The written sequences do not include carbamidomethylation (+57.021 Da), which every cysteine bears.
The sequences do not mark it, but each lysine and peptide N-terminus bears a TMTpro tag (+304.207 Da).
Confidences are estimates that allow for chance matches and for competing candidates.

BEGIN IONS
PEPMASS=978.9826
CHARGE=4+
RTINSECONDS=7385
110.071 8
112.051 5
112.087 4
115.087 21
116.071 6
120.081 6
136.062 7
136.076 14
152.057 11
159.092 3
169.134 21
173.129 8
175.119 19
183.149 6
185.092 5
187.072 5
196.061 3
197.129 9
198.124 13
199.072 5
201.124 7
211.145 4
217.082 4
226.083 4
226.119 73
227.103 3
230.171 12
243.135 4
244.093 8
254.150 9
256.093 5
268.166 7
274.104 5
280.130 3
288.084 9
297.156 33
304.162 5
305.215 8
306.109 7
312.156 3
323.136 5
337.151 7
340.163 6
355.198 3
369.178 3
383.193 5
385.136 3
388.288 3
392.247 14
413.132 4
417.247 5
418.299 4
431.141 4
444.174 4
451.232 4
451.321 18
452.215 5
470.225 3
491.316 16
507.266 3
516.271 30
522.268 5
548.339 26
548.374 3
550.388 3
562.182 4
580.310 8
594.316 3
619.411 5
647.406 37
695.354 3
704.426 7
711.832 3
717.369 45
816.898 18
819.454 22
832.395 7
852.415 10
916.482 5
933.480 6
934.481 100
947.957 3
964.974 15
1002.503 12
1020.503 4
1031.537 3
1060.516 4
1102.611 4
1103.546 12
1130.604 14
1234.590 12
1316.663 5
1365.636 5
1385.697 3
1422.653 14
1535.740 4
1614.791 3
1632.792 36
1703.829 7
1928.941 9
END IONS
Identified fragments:
- 175.119: y1 +R
- 304.162: y2 +E
- 417.247: y3 +I
- 580.310: y4 +Y
- 717.369: y5 +H
- 832.395: y6 +D
- 1002.503: y8 +GL
- 1103.546: y9 +T
- 1234.590: y10 +M
- 1365.636: y11 +M
- 1422.653: y12 +G
- 711.832: y12 2+
- 1535.740: y13 +L
- 1632.792: y14 +P
- 816.898: y14 2+
- 1703.829: y15 +A
- 852.415: y15 2+
- 1928.941: y17 +PQ
- 964.974: y17 2+
- 392.247: b1 +S
- 491.316: b2 +V
- 548.339: b3 +G
- 647.406: b4 +V
- 704.426: b5 +G
- 819.454: b6 +D
- 934.481: b7 +D
- 1031.537: b8 +P
- 1130.604: b9 +V
- 1316.663: b11 +GE
- 1614.791: y14-H2O
- 1385.697: b12-H2O
- 619.411: a4
- 1102.611: a9
- 169.134: internal PV-CO
- 173.129: internal SL-CO
- 183.149: internal PL-CO
- 187.072: internal GE
- 197.129: internal PV
- 198.124: internal PQ-CO
- 199.072: internal ES-H2O
- 201.124: internal SL
- 211.145: internal PL
- 217.082: internal ES
- 226.083: internal EN-H2O
- 226.119: internal PQ
- 243.135: internal LE
- 244.093: internal EN
- 254.150: internal PVG
- 256.093: internal GES-H2O
- 268.166: internal PLG
- 274.104: internal GES
- 288.084: internal GDD
- 297.156: internal PQA
- 312.156: internal DPV
- 340.163: internal NPQ
- 369.178: internal DPVG
- 383.193: internal PVGE
- 385.136: internal GDDP
- 451.232: internal PQPQ
- 470.225: internal PVGES
- 522.268: internal PQPQA
- 110.071: immonium H
- 112.087: immonium R-NH3
- 136.076: immonium Y
- 305.215: cleaved tag
Proposed sequence: SVGVGDDPVGESLENPQPQAPLGMMTGLDHYIER (99%)
PTMs: only the fixed ones; Formula: C162[13C]7H267N43[15N]2O57S2; Monoisotopic mass: 3911.8994 Da; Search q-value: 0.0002; Source protein: KN motif and ankyrin repeat domain-containing protein 1 (KANK1, Q14678); Position in protein: 796-829; Precursor neutral mass: 3911.901 Da; Stretches of unproven order: G10-E11, S12-Q17, P18-Q19, G27-L28

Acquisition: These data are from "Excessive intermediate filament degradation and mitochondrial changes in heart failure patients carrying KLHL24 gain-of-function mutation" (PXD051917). The sample was prepared from Homo sapiens. The study asks how a gain-of-function mutation in the ubiquitin ligase adaptor KLHL24 causes heart failure. It compares patient-derived induced pluripotent stem cell cardiomyocytes carrying the mutation with gene-repaired isogenic controls by TMT proteomics, and patient left ventricle tissue with control tissue by label-free proteomics. Digestion enzyme: trypsin. Spectra were recorded on Orbitrap Exploris 480 using HCD fragmentation.